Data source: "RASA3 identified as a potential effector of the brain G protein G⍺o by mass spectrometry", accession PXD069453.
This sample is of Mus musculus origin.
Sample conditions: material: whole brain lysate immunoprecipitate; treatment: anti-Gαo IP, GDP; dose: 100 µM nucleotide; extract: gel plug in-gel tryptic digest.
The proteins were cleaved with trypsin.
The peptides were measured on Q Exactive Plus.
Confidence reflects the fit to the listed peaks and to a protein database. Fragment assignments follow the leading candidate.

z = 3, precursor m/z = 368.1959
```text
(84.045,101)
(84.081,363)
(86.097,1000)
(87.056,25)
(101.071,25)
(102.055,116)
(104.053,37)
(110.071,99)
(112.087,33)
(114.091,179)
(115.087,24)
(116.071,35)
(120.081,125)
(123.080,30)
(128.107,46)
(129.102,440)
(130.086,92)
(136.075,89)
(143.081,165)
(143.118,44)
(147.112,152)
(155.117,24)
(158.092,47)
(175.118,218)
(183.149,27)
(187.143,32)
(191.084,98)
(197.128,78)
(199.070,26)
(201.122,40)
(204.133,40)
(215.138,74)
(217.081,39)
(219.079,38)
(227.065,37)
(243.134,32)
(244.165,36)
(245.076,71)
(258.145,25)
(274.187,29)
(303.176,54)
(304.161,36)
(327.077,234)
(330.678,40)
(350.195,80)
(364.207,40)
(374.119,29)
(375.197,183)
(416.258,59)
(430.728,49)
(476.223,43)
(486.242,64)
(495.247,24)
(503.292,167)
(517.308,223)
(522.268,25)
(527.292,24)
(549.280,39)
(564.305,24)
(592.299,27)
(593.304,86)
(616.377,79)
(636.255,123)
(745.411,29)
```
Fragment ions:
175.118 y1
304.161 y2
375.197 y3
503.292 y4
616.377 y5
745.411 y6
430.728 y7^2
495.247 y8^2
243.134 b2
158.092 y1-NH3
364.207 y6-H2O^2
486.242 y8-H2O^2
215.138 a2
374.119 internal EDE
84.045 imm(E-H2O)
84.081 imm(K-NH3)
86.097 imm(L/I)
102.055 imm(E)
112.087 imm(R-NH3)
Best hit: IEDELKAER
Probability correct: 99%
Chemical formula: C46H79N13O18; Calculated mass: 1101.5666 Da; Source protein: Leucine-rich repeat flightless-interacting protein 2 (Lrrfip2, Q91WK0); Species: Mus musculus; Observed mass: 1101.566 Da; Stretches of unproven order: none